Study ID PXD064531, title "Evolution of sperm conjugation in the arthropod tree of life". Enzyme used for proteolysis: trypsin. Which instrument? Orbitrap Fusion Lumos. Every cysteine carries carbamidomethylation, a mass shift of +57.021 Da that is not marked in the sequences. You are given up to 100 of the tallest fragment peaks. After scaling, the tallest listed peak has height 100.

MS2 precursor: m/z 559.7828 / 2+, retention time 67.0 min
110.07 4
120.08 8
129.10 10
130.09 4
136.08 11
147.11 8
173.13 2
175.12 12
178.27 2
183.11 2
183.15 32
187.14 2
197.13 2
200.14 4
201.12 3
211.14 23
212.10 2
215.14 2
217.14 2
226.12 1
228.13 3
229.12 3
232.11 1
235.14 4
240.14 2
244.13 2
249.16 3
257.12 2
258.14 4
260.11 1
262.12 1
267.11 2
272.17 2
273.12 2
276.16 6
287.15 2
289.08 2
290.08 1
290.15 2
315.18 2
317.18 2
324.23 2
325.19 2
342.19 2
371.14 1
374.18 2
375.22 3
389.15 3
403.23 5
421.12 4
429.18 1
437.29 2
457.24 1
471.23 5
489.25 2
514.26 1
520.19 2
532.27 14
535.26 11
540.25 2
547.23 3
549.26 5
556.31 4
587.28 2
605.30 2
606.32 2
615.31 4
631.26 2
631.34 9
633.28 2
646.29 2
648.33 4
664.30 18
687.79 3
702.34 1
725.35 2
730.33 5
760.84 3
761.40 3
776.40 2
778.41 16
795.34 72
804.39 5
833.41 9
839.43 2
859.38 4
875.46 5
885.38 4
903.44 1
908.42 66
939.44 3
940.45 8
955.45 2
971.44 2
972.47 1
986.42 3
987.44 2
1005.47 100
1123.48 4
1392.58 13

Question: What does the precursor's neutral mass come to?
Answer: The value is 1117.551 Da, the product of (m/z − 1.00728) and 2.

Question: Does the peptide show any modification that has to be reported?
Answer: None.

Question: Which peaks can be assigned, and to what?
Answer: [(1005.47, "y8"), (795.34, "y6"), (908.42, "y7"), (183.15, "a2"), (211.14, "b2"), (664.30, "y5"), (535.26, "y4"), (129.10, "y1-H2O"), (147.11, "y1"), (276.16, "y2"), (730.33, "internal-PLMECV"), (471.23, "internal-PLME"), (130.09, "y1-NH3"), (421.12, "internal-MEC"), (258.14, "y2-H2O"), (389.15, "internal-ECV"), (375.22, "y3"), (201.12, "internal-VE-CO"), (229.12, "internal-VE"), (342.19, "internal-PLM"), (646.29, "y5-H2O"), (631.26, "internal-PLMEC"), (520.19, "internal-MECV"), (324.23, "b3"), (374.18, "internal-LME"), (260.11, "internal-CV"), (371.14, "internal-ECV-H2O"), (232.11, "internal-CV-CO"), (290.08, "internal-EC")]

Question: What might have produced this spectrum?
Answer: LPLMECVEK
Match confidence: 99%

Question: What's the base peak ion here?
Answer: m/z 1005.47 is identified as y8, representing the last 8 residues (PLMECVEK), charge 1+.

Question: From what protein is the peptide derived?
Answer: 6-phosphofructokinase (g.34512, A0A1B6FVD9, Cuerna arida), residues 43 to 51.

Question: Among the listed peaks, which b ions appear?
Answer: b2 and b3.